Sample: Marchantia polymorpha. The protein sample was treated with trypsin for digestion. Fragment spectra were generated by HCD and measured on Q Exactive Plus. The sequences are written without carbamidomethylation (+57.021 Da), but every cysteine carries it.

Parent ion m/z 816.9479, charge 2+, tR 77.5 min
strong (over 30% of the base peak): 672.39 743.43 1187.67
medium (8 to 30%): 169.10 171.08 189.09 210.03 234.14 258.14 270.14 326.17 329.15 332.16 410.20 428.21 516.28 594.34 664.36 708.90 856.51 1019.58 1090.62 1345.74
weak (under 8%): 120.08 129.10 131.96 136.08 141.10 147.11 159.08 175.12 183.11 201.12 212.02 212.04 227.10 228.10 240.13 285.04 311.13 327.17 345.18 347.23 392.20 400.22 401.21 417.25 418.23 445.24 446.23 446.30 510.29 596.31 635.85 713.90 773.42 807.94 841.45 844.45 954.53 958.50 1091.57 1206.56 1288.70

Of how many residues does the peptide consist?
Peptide length = 16 residues.

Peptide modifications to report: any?
Modifications to report: none.

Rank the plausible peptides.
STVGTPAYIAPEVLSK
Reliability: 99%

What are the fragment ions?
129.10 y1-H2O, 136.08 imm(Y), 141.10 internal PA-CO, 147.11 y1, 159.08 internal GT, 169.10 internal PA, 171.08 b2-H2O, 183.11 internal TV-H2O, 189.09 b2, 201.12 internal TV, 227.10 internal PE, 234.14 y2, 240.13 internal TVG-H2O, 258.14 internal TVG, 270.14 b3-H2O, 326.17 internal PEV, 327.17 b4-H2O, 332.16 internal PAY, 345.18 b4, 347.23 y3, 418.23 a5, 428.21 b5-H2O, 445.24 internal PAYI, 446.23 b5, 446.30 y4, 510.29 y9²⁺, 516.28 internal PAYIA, 594.34 y11²⁺, 596.31 b7-H2O, 635.85 y12-H2O²⁺, 664.36 y13-H2O²⁺, 672.39 y6, 713.90 y14-H2O²⁺, 743.43 y7, 807.94 precursor-H2O²⁺, 856.51 y8, 1019.58 y9, 1090.62 y10, 1187.67 y11, 1288.70 y12, 1345.74 y13

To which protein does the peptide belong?
non-specific serine/threonine protein kinase (AXG93_3911s1120, A0A176W319), residues 190 to 205; the same sequence is also encoded elsewhere (other genes: 1).

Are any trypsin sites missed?
None.

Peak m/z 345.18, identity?
m/z 345.18 corresponds to b4, i.e. the first 4 residues (STVG), charge 1+.

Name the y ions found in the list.
y1, y2, y3, y4, y6, y7, y8, y9, y10, y11, y12 and y13.